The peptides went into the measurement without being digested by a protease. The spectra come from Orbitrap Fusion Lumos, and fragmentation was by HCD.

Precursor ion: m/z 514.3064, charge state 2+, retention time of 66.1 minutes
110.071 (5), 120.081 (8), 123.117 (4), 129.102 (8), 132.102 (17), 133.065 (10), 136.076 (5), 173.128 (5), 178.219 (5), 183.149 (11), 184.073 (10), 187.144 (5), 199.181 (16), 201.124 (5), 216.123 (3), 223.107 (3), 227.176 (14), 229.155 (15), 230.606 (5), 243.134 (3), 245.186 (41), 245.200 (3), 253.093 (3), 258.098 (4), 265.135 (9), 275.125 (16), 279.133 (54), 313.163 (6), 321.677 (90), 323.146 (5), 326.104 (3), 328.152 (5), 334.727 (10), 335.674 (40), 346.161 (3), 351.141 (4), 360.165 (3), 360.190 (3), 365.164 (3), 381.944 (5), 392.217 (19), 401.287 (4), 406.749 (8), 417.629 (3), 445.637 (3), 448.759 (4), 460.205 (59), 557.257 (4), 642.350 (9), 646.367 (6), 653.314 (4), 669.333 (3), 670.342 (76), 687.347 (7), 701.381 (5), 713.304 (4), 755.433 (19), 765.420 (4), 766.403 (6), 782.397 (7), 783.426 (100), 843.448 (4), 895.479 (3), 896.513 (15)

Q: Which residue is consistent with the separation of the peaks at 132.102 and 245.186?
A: The gap amounts to 113.084; the matching residue is leucine or isoleucine (L/I) at residue mass 113.084.

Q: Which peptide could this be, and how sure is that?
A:
- HHANPILLL (0.99)

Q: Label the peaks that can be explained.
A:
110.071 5 imm. H
120.081 8 none
123.117 4 none
129.102 8 none
132.102 17 y1
133.065 10 none
136.076 5 none
173.128 5 none
178.219 5 none
183.149 11 none
184.073 10 none
187.144 5 none
199.181 16 none
201.124 5 none
216.123 3 none
223.107 3 none
227.176 14 y2-H2O
229.155 15 none
230.606 5 b4++
243.134 3 none
245.186 41 y2
245.200 3 none
253.093 3 none
258.098 4 none
265.135 9 none
275.125 16 b2
279.133 54 b5++
313.163 6 none
321.677 90 none
323.146 5 int. HAN
326.104 3 none
328.152 5 b3-H2O
334.727 10 none
335.674 40 b6++
346.161 3 b3
351.141 4 none
360.165 3 none
360.190 3 none
365.164 3 none
381.944 5 none
392.217 19 b7++
401.287 4 none
406.749 8 none
417.629 3 none
445.637 3 none
448.759 4 b8++
460.205 59 b4
557.257 4 b5
642.350 9 a6
646.367 6 none
653.314 4 b6-NH3
669.333 3 none
670.342 76 b6
687.347 7 none
701.381 5 none
713.304 4 none
755.433 19 a7
765.420 4 b7-H2O
766.403 6 b7-NH3
782.397 7 none
783.426 100 b7
843.448 4 none
895.479 3 none
896.513 15 b8

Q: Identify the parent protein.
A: Piezo-type mechanosensitive ion channel component 2 (PIEZO2, Q9H5I5), residues 334 to 342.

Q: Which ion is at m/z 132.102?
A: At m/z 132.102 the ion is y1, which denotes the last residue (L), charge 1+.

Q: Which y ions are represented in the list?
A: y1 and y2.

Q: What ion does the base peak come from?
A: m/z 783.426 is b7: the first 7 residues (HHANPIL), charge 1+.